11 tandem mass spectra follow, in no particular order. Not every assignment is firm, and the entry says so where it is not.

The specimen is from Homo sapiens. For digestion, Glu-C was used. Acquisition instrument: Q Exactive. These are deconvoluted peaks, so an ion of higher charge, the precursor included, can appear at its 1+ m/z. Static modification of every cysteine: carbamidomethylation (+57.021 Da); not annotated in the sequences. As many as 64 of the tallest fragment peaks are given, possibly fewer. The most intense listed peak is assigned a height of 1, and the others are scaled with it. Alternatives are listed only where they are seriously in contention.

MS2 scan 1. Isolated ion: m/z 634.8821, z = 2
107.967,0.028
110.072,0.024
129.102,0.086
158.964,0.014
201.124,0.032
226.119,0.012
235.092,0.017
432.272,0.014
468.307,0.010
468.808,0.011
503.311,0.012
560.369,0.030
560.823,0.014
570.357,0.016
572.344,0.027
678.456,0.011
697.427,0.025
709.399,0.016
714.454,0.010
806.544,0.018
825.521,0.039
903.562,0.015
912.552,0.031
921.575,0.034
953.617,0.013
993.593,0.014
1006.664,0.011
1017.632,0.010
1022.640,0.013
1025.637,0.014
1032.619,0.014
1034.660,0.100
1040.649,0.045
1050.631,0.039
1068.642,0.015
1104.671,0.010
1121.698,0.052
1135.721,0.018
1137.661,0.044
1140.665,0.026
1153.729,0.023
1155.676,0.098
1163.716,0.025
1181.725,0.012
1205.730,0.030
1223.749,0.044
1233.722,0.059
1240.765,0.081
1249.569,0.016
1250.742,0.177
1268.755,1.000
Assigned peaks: {"b2-H2O": 226.119, "b10-NH3(2+)": 560.823, "b5": 572.344, "y6": 697.427, "y7": 825.521, "y8": 912.552, "y9": 1025.637, "b10": 1137.661, "y10": 1140.665, "precursor": 1268.755}
Suggested sequence: KDLSKLPLNQI (90%)
Molecular formula: C57H101N15O17; Mass error: -0.3 ppm; Order not shown by the fragments: L6-Q10

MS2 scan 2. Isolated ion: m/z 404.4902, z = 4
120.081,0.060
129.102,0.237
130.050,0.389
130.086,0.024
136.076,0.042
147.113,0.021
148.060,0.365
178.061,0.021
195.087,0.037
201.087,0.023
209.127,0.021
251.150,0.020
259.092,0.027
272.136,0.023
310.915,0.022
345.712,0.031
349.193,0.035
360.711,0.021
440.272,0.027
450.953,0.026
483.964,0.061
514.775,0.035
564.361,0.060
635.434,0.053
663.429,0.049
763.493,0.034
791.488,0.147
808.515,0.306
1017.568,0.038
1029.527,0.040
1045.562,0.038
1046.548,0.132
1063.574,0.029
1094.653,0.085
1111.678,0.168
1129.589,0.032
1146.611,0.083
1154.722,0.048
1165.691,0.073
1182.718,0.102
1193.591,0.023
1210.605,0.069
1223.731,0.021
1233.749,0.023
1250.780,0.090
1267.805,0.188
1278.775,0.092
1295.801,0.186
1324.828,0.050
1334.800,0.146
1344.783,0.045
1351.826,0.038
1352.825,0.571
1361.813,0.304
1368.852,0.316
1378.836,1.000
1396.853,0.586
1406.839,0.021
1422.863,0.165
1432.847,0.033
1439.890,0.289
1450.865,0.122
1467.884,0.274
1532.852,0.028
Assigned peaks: {"y1-H2O": 130.050, "y1": 148.060, "y2-H2O": 201.087, "int(RD)": 272.136, "b9-NH3": 1094.653, "b9": 1111.678, "a10": 1154.722, "b10-NH3": 1165.691, "b10": 1182.718, "a11": 1267.805, "b11-NH3": 1278.775, "b11": 1295.801, "a12": 1368.852, "b12-H2O": 1378.836, "b12": 1396.853, "a13": 1439.890, "b13-NH3": 1450.865, "b13": 1467.884}
Suggested sequence: KATRKRVRDALTAE (90%)
Molecular formula: C67H123N25O21; Mass error: -0.5 ppm; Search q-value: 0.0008; Protein match: Calcyclin-binding protein (CACYBP, Q9HB71); Order not shown by the fragments: K1-D9

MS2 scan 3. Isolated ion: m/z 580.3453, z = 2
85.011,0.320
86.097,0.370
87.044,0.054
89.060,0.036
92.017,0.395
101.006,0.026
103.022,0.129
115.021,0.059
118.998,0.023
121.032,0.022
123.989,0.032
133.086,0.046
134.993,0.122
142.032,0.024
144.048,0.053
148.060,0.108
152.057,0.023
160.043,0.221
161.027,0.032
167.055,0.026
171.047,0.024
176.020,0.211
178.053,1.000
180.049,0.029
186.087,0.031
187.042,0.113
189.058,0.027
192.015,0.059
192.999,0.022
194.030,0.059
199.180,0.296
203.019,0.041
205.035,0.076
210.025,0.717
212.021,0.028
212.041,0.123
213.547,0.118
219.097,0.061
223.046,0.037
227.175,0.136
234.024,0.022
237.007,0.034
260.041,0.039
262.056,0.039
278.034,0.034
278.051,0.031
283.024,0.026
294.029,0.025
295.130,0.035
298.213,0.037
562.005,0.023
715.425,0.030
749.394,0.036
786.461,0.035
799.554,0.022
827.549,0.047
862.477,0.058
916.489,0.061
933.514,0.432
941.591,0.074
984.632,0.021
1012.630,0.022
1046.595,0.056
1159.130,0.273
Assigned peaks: {"imm. L/I": 86.097, "y1": 148.060, "a2": 199.180, "y2": 219.097, "b2": 227.175, "b3": 298.213, "y6": 749.394, "a7": 799.554, "b7": 827.549, "y7": 862.477, "y8-NH3": 916.489, "y8": 933.514, "b8": 941.591, "a9": 984.632, "b9": 1012.630, "y9": 1046.595}
Suggested sequence: LLAIRFLNAE (99%)
Molecular formula: C54H90N14O14; Mass error: -0.0 ppm; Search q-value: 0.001; Protein match: Ran-specific GTPase-activating protein (RANBP1, P43487); Order not shown by the fragments: R5-L7

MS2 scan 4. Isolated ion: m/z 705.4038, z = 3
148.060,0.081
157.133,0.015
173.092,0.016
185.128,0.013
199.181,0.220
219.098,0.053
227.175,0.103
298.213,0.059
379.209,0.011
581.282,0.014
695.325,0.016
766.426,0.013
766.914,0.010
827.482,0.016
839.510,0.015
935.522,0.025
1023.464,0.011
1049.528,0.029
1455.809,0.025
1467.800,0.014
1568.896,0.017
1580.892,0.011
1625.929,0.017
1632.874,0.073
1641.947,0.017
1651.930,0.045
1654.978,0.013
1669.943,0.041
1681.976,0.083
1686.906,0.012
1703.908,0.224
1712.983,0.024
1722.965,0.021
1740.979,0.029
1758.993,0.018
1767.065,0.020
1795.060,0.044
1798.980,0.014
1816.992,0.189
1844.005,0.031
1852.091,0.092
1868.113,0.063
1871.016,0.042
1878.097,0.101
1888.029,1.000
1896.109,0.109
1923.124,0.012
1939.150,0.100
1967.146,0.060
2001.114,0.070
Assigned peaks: {"y1": 148.060, "int(IA-CO)": 157.133, "int(AT)": 173.092, "int(IA)": 185.128, "a2": 199.181, "y2": 219.098, "b2": 227.175, "b3": 298.213, "y18-H2O(2+)": 935.522, "y9": 1049.528, "y15": 1632.874, "b16": 1681.976, "y16": 1703.908, "a17": 1767.065, "b17": 1795.060, "y17-H2O": 1798.980, "y17": 1816.992, "a18": 1868.113, "y18-NH3": 1871.016, "b18-H2O": 1878.097, "y18": 1888.029, "b18": 1896.109, "a19": 1939.150, "b19": 1967.146, "y19": 2001.114}
Suggested sequence: LIAIATGGRIVPRFSELTAE (99%)
Molecular formula: C95H160N26O28; Mass error: +0.0 ppm; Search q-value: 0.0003; Protein match: T-complex protein 1 subunit epsilon (CCT5, P48643); Order not shown by the fragments: T6-V11, P12-E16

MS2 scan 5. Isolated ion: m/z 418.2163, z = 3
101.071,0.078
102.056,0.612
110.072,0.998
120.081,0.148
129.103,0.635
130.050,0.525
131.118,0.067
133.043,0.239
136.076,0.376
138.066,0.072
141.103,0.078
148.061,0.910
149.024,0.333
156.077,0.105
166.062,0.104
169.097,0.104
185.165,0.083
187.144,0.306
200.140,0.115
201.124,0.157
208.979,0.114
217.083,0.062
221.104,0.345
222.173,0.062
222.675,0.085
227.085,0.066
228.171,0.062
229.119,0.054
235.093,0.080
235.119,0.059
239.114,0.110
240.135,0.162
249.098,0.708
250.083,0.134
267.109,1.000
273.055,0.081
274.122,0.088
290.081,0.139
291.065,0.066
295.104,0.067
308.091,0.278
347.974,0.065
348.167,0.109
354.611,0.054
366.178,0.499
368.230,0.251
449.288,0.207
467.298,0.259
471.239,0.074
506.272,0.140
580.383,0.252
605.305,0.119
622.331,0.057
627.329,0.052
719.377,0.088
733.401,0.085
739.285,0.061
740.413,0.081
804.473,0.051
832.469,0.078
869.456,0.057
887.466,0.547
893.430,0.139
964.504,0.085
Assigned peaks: {"imm. E": 102.056, "imm. H": 110.072, "y1-H2O": 130.050, "imm. C(cam)": 133.043, "y1": 148.061, "a2": 201.124, "b2": 229.119, "int(PAA)": 240.135, "y2-H2O": 290.081, "y2": 308.091, "b3-H2O": 348.167, "b3": 366.178, "int(PAAK)": 368.230, "int(PAAKV)": 467.298, "int(PAAKVL)": 580.383, "b6": 605.305, "y6": 719.377, "b7": 733.401, "a8": 804.473, "b8": 832.469, "y8-H2O": 869.456, "y8": 887.466}
Suggested sequence: VEHPAAKVLCE (99%)
Molecular formula: C54H89N15O17S; Mass error: -0.9 ppm; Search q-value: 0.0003; Protein match: T-complex protein 1 subunit alpha (TCP1, P17987); Order not shown by the fragments: V1-E2, P4-A5

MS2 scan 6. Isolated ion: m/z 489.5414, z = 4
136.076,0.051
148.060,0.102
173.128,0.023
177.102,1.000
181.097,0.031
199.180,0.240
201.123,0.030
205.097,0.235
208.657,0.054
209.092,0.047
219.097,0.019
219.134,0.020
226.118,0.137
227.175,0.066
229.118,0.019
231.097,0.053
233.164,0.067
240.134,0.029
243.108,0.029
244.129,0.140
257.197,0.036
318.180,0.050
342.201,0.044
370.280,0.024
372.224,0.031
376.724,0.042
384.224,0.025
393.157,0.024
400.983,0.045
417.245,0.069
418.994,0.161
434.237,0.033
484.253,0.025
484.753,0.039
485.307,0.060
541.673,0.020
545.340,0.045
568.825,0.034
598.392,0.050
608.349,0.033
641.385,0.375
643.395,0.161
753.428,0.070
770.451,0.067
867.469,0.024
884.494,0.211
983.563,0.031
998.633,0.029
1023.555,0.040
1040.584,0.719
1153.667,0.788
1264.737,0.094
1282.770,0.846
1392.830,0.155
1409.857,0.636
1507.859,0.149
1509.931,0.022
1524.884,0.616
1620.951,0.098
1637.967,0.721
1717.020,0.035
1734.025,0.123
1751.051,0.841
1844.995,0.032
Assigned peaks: {"y1": 148.060, "a2": 177.102, "int(LL-CO)": 199.180, "int(LD-CO)": 201.123, "b2": 205.097, "int(QP)": 226.118, "int(LL)": 227.175, "int(LD)": 229.118, "int(NQ)": 243.108, "int(DK)": 244.129, "int(KK)": 257.197, "b3": 318.180, "int(LLD)": 342.201, "int(KKI)": 370.280, "int(DKK)": 372.224, "y6-H2O(2+)": 376.724, "int(IGVN)": 384.224, "y3": 417.245, "y7-NH3(2+)": 434.237, "int(LDKK)": 485.307, "y4": 545.340, "y10-NH3(2+)": 568.825, "y11(2+)": 641.385, "y6-NH3": 753.428, "y6": 770.451, "y7-NH3": 867.469, "y7": 884.494, "y8": 983.563, "y9-NH3": 1023.555, "y9": 1040.584, "y10": 1153.667, "y11-NH3": 1264.737, "y12-NH3": 1392.830, "y12": 1409.857, "y13-NH3": 1507.859, "y13": 1524.884, "y14-NH3": 1620.951, "y14": 1637.967, "y15-NH3": 1734.025, "y15": 1751.051}
Suggested sequence: GFLLDKKIGVNQPKRIE (99%)
Molecular formula: C89H151N25O24; Mass error: +0.1 ppm; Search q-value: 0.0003; Protein match: T-complex protein 1 subunit beta (CCT2, P78371); Order not shown by the fragments: G1-F2, Q12-P13, R15-I16

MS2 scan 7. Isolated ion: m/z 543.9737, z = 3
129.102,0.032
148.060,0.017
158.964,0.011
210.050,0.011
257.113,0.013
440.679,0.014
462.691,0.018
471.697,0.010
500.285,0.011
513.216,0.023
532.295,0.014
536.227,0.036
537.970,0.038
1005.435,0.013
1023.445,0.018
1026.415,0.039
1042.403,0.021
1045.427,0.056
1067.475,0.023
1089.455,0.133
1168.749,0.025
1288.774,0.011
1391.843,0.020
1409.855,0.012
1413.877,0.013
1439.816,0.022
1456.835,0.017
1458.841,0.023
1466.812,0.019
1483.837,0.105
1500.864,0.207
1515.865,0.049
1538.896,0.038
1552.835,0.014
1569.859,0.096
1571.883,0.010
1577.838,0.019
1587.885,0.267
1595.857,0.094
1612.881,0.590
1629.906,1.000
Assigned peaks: {"y1": 148.060, "precursor-H2O(3+)": 537.970, "y12": 1515.865, "precursor": 1629.906}
Suggested sequence: NKRAVRRLRTACE (60%)

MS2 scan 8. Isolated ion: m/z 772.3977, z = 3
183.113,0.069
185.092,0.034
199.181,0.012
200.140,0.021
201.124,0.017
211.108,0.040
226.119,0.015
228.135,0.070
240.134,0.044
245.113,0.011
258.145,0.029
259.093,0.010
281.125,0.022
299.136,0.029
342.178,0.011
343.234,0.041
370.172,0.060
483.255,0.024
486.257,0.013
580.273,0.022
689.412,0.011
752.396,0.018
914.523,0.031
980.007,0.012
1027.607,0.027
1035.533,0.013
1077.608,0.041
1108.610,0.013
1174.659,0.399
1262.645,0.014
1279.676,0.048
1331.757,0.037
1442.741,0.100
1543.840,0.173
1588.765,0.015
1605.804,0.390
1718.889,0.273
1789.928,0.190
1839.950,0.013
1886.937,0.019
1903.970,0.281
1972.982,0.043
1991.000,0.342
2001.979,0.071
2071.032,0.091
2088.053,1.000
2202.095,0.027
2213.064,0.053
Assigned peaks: {"int(SL-H2O)": 183.113, "int(PS)": 185.092, "a2": 200.140, "int(SL)": 201.124, "b2-NH3": 211.108, "b2": 228.135, "int(NPS-H2O)": 281.125, "int(NPS)": 299.136, "int(PSNA)": 370.172, "int(PSNAI)": 483.255, "b6-NH3": 580.273, "y6": 752.396, "y18-H2O(2+)": 1035.533, "y9": 1108.610, "y11-NH3": 1262.645, "y11": 1279.676, "y12": 1442.741, "y13-NH3": 1588.765, "y13": 1605.804, "y14": 1718.889, "y15": 1789.928, "y16-NH3": 1886.937, "y16": 1903.970, "y17-H2O": 1972.982, "y17": 1991.000, "y18-NH3": 2071.032, "y18": 2088.053, "y19": 2202.095}
Suggested sequence: LNPSNAIYYGNRSLAYLRTE (99%)
Molecular formula: C103H159N29O32; Mass error: +0.3 ppm; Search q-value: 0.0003; Protein match: Serine/threonine-protein phosphatase 5 (PPP5C, P53041); Order not shown by the fragments: G10-N11, R12-L14, A15-E20

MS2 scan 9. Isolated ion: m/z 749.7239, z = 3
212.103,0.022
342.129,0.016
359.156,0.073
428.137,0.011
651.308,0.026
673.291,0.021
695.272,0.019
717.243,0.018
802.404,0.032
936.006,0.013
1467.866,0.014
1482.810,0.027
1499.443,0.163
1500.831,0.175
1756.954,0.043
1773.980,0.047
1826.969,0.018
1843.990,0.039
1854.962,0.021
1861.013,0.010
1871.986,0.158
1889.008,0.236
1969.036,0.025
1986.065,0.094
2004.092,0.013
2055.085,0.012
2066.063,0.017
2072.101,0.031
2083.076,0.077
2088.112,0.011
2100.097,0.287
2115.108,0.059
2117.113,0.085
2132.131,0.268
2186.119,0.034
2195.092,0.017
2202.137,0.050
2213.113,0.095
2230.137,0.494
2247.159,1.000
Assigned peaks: {"y3-NH3": 342.129, "y3": 359.156, "b17-H2O(2+)": 936.006, "b16-H2O": 1756.954, "a17": 1861.013, "b17-NH3": 1871.986, "b17": 1889.008, "b18-NH3": 1969.036, "b18": 1986.065, "a19": 2072.101, "b19-NH3": 2083.076, "b19": 2100.097, "y19-NH3": 2115.108, "y19": 2132.131, "precursor": 2247.159}
Suggested sequence: DGGIIRRTKRKGEGYSNPNE (90%)
Molecular formula: C93H155N33O32; Mass error: -0.8 ppm; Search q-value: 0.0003; Protein match: Peptidyl-prolyl cis-trans isomerase FKBP5 (FKBP5, Q13451); Order not shown by the fragments: G2-N17

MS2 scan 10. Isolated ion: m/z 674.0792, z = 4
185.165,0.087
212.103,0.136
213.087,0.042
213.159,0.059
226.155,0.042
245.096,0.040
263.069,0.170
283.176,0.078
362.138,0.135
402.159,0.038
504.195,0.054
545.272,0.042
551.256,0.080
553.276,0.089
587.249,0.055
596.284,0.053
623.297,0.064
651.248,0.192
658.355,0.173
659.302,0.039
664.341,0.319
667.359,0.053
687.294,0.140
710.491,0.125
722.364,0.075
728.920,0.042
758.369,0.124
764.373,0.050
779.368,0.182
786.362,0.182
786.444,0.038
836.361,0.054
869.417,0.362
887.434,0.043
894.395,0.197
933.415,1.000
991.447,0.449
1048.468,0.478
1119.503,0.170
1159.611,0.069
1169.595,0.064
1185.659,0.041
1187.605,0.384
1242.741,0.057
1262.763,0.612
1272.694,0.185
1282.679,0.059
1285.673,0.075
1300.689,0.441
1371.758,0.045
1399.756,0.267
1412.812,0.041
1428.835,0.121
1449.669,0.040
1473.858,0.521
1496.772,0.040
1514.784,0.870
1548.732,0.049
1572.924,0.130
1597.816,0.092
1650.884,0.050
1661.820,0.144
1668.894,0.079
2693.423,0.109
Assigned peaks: {"int(GPK)": 283.176, "int(VDM[Oxidation])": 362.138, "int(PM[Oxidation]CV)": 504.195, "b5": 545.272, "y5-CH4SO": 587.249, "y5": 651.248, "b6": 658.355, "int(PGKPM[Oxidation]C)": 687.294, "b7": 786.444, "y7": 836.361, "y8-CH4SO": 869.417, "y8": 933.415, "a12": 1159.611, "b12-H2O": 1169.595, "b12": 1187.605, "a13": 1272.694, "b13-H2O": 1282.679, "b13": 1300.689, "a14": 1371.758, "b14": 1399.756, "b15-H2O": 1496.772, "b15": 1514.784, "b16-CH4SO": 1597.816, "b16": 1661.820}
Suggested sequence: DGPKFLKSGDAAIVDM[Oxidation]VPGKPM[Oxidation]CVE (90%)
Molecular formula: C116H189N29O38S3; Mass error: -1.2 ppm; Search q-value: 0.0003; Order not shown by the fragments: D1-F5, S8-A12, G19-K20, P21-E25

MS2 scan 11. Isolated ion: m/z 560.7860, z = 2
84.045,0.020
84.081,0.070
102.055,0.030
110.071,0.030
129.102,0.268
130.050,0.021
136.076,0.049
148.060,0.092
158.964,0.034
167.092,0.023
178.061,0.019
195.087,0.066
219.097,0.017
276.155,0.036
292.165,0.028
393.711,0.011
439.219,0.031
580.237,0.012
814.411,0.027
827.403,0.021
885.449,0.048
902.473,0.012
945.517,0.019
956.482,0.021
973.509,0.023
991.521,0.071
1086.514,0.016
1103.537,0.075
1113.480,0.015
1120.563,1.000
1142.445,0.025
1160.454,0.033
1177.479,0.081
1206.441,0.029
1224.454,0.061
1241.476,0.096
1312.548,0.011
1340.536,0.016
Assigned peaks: {"imm. E-H2O": 84.045, "imm. E": 102.055, "imm. H": 110.071, "y1-H2O": 130.050, "imm. Y": 136.076, "y1": 148.060, "y2": 219.097, "b2-H2O": 276.155, "b6-NH3": 814.411, "y7": 827.403, "b7-NH3": 885.449, "b7": 902.473, "a8": 945.517, "b8-NH3": 956.482, "b8": 973.509, "precursor": 1120.563}
Suggested sequence: HRARFYAAE (90%)
Molecular formula: C50H73N17O13; Mass error: +0.1 ppm; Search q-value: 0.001; Protein match: Serine/threonine-protein kinase Sgk3 (SGK3, Q96BR1); Order not shown by the fragments: H1-R2, A3-A7